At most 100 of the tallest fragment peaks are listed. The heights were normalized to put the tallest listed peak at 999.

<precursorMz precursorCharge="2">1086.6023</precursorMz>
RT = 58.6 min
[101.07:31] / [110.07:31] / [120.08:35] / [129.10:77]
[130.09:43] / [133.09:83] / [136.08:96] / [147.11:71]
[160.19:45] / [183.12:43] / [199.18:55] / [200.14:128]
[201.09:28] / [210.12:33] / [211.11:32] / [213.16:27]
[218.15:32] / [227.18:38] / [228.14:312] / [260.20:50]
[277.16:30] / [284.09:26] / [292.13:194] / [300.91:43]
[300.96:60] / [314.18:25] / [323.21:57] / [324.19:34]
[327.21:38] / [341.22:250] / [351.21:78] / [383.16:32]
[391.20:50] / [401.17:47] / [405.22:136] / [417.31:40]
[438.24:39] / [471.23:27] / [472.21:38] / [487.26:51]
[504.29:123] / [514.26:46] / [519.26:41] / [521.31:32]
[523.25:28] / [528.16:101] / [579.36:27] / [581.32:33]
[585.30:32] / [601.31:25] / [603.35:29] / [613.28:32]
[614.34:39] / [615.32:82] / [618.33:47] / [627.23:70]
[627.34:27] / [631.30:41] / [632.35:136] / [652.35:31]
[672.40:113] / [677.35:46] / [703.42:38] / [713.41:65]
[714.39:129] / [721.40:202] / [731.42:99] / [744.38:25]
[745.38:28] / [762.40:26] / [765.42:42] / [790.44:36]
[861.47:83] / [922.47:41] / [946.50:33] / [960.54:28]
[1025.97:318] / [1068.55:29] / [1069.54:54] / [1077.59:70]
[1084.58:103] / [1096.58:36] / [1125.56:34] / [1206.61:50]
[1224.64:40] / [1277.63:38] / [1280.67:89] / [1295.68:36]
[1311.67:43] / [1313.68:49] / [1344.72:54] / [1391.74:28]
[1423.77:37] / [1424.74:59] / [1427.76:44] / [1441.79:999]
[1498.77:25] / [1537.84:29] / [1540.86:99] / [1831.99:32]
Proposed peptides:
  QVIYQVPPTWVALTTEQAK | very strong, 99%
Calculated monoisotopic mass: 2171.1627 Da
Precursor error: +12.6 ppm
Explained intensity: 60%
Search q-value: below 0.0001
Protein match: DUF4811 domain-containing protein (KII88_06710, A0AB35FZT2)
Residues: 157-175
Taxon: Leuconostoc gelidum
Residues whose order the peaks leave open: Q1-V2, P8-W10, T14-Q17
Peak labels:
1441.79  y13
228.14  b2
341.22  b3
721.40  y13^2+
292.13  internal YQ
632.35  b5
405.22  internal IYQ
714.39  b6-17
200.14  a2
504.29  b4
1540.86  y14
731.42  b6
136.08  Imm-Y
861.47  y8
615.32  b5-17
129.10  y1-18
147.11  y1
1077.59  precursor-18^2+
713.41  b6-18
1424.74  y13-17
323.21  b3-18
1344.72  y12
487.26  b4-17
391.20  internal YQV
677.35  y6
130.09  y1-17
614.34  b5-18
703.42  a6
1423.77  y13-18
790.44  y7
324.19  b3-17
210.12  b2-18
581.32  internal PPTWV
211.11  b2-17
1831.99  y16
218.15  y2
652.35  internal PPTWVA
101.07  a1
277.16  internal IY
960.54  y9
213.16  internal VI

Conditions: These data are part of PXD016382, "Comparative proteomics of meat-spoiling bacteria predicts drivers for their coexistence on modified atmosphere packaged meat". Sample conditions: material: bacterial cells; medium: meat simulation medium; time: exponential growth phase. Cleaved with trypsin. Spectra were acquired by HCD fragmentation; the instrument was Q Exactive HF-X.